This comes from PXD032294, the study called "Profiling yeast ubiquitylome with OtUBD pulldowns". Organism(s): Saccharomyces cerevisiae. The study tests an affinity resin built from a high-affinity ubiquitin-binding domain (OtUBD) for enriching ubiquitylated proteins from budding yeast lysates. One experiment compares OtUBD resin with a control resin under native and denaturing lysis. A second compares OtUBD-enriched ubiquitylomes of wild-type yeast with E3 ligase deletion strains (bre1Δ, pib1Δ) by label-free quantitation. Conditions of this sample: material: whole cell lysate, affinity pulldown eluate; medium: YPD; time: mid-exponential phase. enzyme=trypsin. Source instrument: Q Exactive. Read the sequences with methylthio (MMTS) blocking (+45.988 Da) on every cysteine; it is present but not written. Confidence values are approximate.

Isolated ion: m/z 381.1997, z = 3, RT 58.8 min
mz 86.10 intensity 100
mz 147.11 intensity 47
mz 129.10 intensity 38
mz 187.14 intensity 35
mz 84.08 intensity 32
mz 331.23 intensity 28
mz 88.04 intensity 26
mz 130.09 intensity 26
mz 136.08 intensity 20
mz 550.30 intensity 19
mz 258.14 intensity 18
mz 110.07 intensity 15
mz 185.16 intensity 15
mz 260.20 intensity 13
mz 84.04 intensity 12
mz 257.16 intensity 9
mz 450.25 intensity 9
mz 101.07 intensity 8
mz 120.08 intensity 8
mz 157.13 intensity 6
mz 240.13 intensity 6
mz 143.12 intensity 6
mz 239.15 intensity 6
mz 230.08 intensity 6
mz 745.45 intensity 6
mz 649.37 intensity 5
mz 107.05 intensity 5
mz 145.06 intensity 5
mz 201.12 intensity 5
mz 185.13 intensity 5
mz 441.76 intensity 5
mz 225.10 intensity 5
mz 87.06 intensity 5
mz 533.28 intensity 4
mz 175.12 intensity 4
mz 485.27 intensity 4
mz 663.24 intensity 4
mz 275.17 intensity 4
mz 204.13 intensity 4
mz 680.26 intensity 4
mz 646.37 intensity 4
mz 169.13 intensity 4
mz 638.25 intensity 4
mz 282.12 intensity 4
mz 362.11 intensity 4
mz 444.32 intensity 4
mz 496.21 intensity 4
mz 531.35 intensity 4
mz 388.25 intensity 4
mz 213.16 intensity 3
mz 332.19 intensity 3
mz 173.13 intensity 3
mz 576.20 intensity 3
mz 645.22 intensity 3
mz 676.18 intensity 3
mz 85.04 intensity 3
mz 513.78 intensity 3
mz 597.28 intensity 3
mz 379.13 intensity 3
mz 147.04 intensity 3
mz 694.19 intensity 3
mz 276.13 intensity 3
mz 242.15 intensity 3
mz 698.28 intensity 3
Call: DGSHVDSLALK
Chance of being right: 99%
Elemental formula: C48H80N14O18; Theoretical neutral mass: 1140.5775 Da; Precursor error: -0.2 ppm; Share of listed intensity explained: 60%; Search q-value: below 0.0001; Taxon: Saccharomyces cerevisiae; Precursor neutral mass: 1140.577 Da; Order taken from the database: none
Fragment assignments: imm(K-NH3) 84.08; imm(L/I) 86.10; a1 88.04; imm(H) 110.07; y1-H2O 129.10; y1-NH3 130.09; a2 145.06; y1 147.11; LA-CO internal 157.13; SL-CO internal 173.13; LA internal 185.13; SL internal 201.12; SH internal 225.10; y2 260.20; GSH internal 282.12; y3 331.23; b4-H2O 379.13; y8++ 441.76; y4 444.32; y9++ 485.27; b5 496.21; y10++ 513.78; y5 531.35; y6 646.37; b7-H2O 680.26; b7 698.28; y7 745.45